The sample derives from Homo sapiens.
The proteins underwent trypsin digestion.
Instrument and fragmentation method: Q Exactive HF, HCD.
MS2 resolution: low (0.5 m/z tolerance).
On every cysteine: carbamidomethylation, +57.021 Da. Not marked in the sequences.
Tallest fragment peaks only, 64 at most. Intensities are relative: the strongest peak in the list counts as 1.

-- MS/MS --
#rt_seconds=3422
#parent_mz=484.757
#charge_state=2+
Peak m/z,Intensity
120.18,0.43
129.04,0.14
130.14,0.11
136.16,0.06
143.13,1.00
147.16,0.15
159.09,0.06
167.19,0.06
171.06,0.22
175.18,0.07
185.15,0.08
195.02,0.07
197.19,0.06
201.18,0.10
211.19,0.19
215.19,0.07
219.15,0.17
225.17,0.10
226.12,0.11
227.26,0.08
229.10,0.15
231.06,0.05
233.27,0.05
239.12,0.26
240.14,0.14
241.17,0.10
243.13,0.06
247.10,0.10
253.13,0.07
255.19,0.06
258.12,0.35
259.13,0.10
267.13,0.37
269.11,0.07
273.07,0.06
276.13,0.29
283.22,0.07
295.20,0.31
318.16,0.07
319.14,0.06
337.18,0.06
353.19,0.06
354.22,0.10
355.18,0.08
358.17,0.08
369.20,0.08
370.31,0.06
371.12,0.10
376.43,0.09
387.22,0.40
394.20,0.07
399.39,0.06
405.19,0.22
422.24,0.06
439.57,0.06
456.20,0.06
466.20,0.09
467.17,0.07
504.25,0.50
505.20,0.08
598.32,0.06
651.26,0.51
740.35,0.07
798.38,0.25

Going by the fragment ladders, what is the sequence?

Precursor record: m/z 484.757 | charge 2+ | neutral mass 967.499 Da.

y ions: C-terminus first, starting mass water plus a proton (19.018):
y1 147.16: +128.14 = K/Q
y2 276.13: +128.97 = E
y3 405.19: +129.06 = E
y4 504.25: +99.06 = V
y5 651.26: +147.01 = F
y6 798.38: +147.12 = F
Mass difference, last y ion to MH+: 170.13 = a gap, perhaps A + V, or G + L/I

Beginning at a proton (1.007), read the b ions from the N-terminus:
b2 171.06: +170.05 = a gap, perhaps A + V, or G + L/I
b3 318.16: +147.10 = F

What the steps support is [gap 170.05]FFVEE(K/Q); they leave the rest open.

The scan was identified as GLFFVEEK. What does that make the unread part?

- GL: calculated 170.106, observed 170.05
Its calculated mass is 967.501 Da, and the precursor gives 967.499.

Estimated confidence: high
Peaks accounted for:
147.16 → y1
276.13 → y2
405.19 → y3
504.25 → y4
651.26 → y5
798.38 → y6
456.20 → y7²⁺
171.06 → b2
318.16 → b3
129.04 → y1-H2O
258.12 → y2-H2O
387.22 → y3-H2O
143.13 → a2
120.18 → Imm-F
505.20 → y4+i